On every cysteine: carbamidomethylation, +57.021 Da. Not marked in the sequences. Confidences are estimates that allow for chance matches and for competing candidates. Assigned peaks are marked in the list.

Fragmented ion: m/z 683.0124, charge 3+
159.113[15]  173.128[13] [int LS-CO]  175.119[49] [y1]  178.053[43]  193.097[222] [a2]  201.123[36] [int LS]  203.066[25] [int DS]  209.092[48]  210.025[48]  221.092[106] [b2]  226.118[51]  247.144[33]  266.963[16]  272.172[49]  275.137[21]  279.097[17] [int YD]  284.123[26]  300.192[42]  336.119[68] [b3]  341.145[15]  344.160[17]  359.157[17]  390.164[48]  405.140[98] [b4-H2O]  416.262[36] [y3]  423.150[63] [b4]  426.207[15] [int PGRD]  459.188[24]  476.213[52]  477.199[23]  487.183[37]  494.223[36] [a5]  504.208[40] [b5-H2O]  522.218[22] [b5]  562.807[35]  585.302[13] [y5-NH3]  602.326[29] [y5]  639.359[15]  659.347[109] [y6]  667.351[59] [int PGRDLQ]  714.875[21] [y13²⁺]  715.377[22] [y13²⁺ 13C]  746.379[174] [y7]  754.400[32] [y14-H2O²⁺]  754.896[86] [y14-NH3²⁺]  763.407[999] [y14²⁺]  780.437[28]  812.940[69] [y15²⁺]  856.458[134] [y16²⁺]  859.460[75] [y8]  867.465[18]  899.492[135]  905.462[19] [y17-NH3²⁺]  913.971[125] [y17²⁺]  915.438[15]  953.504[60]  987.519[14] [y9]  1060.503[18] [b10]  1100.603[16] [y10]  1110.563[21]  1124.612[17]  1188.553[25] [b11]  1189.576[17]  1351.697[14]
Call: GYDSVPGRDLQLSGGELQR (secure)
Calculated monoisotopic mass: 2046.0130 Da | Mass error: +1.1 ppm | Bonds covered: 13 of 18 | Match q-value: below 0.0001 | Protein: Probable ATP-binding component of ABC transporter (PA4223, Q9HWG6) | Protein positions: 454-472 | Species: Pseudomonas aeruginosa | Measured neutral mass: 2046.015 Da | Residues the ladder does not order: G1-Y2, G7-D9, G15-E16, L17-Q18

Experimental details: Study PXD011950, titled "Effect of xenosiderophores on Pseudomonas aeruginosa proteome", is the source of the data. The sample is from Pseudomonas aeruginosa PAO1. Recorded for this sample: strain: PAO1; material: cell lysate; medium: iron-starvation medium. The enzyme used for digestion was trypsin. Mass spectrometer: Q Exactive.